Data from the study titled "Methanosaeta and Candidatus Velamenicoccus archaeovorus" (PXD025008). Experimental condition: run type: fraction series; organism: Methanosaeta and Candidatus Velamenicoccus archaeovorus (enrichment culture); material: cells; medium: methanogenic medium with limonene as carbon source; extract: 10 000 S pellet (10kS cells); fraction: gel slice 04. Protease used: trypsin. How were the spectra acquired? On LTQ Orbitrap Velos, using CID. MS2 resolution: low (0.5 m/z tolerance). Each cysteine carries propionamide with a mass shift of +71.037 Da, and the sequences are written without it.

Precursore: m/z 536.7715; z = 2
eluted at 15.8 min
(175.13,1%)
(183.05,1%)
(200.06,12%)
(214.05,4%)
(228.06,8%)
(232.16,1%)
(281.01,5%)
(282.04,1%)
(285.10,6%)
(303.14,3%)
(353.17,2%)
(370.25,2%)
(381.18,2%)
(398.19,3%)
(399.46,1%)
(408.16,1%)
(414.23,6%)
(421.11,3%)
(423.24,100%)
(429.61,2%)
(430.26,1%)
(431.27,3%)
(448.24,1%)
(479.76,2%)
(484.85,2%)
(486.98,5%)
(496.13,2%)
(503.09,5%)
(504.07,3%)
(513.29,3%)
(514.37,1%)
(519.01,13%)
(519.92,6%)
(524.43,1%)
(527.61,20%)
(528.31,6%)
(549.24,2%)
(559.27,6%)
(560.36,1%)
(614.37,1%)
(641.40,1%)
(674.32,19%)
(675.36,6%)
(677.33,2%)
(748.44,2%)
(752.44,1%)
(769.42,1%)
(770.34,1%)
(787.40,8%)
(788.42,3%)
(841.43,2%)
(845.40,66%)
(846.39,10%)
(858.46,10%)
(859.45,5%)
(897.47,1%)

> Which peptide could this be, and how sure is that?
NLPAQTTDGR
Confidence: 0.99
Competing matches: nothing close

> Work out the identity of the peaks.
200.06 a2, 214.05 y2-H2O, 228.06 b2, 423.24 y8++, 431.27 y4-NH3, 527.61 precursor-H2O++, 549.24 y5, 677.33 y6, 748.44 y7, 845.40 y8, 846.39 y8 M+1

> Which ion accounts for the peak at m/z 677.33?
You are looking at y6 at m/z 677.33, which corresponds to the last 6 residues (QTTDGR), charge 1+.

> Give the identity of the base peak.
Peak at m/z 423.24, assigned y8++: the last 8 residues (PAQTTDGR), charge 2+.

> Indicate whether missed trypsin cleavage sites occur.
Count: 0.